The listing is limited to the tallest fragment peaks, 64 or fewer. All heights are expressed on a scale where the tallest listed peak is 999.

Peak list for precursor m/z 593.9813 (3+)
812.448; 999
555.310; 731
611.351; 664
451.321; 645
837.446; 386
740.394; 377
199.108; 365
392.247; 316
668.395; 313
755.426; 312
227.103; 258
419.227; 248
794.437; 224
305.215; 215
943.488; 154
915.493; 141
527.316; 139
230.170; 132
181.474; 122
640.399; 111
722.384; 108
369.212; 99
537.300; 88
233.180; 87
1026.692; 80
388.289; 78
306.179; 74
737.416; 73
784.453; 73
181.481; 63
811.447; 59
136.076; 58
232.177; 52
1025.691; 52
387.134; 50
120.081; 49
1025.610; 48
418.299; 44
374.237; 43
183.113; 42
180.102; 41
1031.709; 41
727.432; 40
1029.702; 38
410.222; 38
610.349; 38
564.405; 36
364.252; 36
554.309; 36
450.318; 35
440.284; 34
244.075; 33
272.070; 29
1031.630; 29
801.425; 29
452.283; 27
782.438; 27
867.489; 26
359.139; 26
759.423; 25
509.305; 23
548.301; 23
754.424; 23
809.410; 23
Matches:
#1 [TMTpro]-SYLSGMPEC[Carbamidomethyl]K[TMTpro] (confidence 0.99)
PTMs: a TMTpro tag on the N-terminus, carbamidomethylation on C9 and a TMTpro tag on K10 | Calculated monoisotopic mass: 1778.9192 Da | Precursor error: +1.6 ppm | Matched intensity: 81% | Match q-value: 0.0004 | Neutral mass: 1778.922 Da
Peak annotations:
ion	m/z
immonium Y	136.076
PE-CO internal	199.108
PE internal	227.103
cleaved tag	305.215
y(2)^2	306.179
a(1)	364.252
PEC[Carbamidomethyl] internal	387.134
b(1)	392.247
y(4)-H2O^2	410.222
y(4)^2	419.227
y(1)	451.321
a(2)	527.316
b(2)-H2O	537.300
b(2)	555.310
y(2)	611.351
a(3)	640.399
b(3)	668.395
y(3)-H2O	722.384
a(4)	727.432
b(4)-H2O	737.416
y(3)	740.394
b(4)	755.426
a(5)	784.453
b(5)-H2O	794.437
b(5)	812.448
y(4)	837.446
a(6)	915.493
b(6)	943.488

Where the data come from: Species in the dataset: Homo sapiens and Mus musculus. Conditions of this sample: run type: fraction series; material: hippocampus; tmt channels: wild type and Crbn knockout mice (4 each); fraction: 7. The protein sample was treated with trypsin for digestion. MS2 spectra: HCD, acquired on Orbitrap Eclipse.